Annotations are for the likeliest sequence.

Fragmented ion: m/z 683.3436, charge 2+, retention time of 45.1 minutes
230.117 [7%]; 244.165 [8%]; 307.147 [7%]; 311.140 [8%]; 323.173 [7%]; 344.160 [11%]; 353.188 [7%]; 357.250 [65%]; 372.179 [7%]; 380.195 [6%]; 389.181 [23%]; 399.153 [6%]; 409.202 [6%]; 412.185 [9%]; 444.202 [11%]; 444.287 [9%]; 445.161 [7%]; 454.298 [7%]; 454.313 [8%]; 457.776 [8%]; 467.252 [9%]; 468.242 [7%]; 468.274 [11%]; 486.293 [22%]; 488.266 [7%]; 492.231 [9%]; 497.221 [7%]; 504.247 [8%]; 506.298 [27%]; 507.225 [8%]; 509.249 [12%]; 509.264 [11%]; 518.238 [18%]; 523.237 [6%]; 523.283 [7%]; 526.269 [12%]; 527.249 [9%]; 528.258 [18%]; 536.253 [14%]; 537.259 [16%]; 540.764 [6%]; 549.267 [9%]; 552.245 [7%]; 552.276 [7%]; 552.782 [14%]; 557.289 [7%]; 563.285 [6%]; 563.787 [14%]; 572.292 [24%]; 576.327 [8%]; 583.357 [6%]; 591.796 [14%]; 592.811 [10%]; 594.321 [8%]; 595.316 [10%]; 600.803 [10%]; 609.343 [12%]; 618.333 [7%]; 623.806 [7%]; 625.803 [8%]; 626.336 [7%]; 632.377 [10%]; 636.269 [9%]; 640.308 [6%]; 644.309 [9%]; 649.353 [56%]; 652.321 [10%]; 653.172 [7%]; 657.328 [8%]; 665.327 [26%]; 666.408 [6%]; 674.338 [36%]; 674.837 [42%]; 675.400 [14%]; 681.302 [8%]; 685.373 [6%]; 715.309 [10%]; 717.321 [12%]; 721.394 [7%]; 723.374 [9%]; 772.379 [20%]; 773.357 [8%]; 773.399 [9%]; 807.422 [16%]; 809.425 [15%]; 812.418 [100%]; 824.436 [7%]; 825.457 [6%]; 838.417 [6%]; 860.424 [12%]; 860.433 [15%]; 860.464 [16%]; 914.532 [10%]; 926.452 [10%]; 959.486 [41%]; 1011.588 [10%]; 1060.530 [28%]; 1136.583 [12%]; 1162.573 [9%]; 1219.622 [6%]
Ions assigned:
y3	357.250
y4	486.293
y5	649.353
y6	812.418
y7	959.486
y8	1060.530
b6	717.321
y4-H2O	468.274
y9-H2O^2	572.292
y10-H2O^2	600.803
b4-H2O	389.181
b5-H2O	536.253
parent-H2O^2	674.338
int TFY	412.185
parent-H2O^2 M+1	674.837
Sequence: FGTTFYYEPIK (very strong)
Elemental formula: C68H92N12O18
Calculated mass: 1364.6653 Da
Precursor error: +5.4 ppm
Intensity explained: 37%
Bond coverage: 6 of 10
Measured neutral mass: 1364.673 Da
Residues whose order the peaks leave open: F1-T3, P9-K11

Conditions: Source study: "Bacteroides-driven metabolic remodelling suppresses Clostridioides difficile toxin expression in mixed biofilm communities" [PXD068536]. The sample material stems from Phocaeicola dorei CL02T00C15. Sample details: strain: CL02T00C15; medium: SAB+ broth. enzyme=trypsin. The instrument was timsTOF Pro.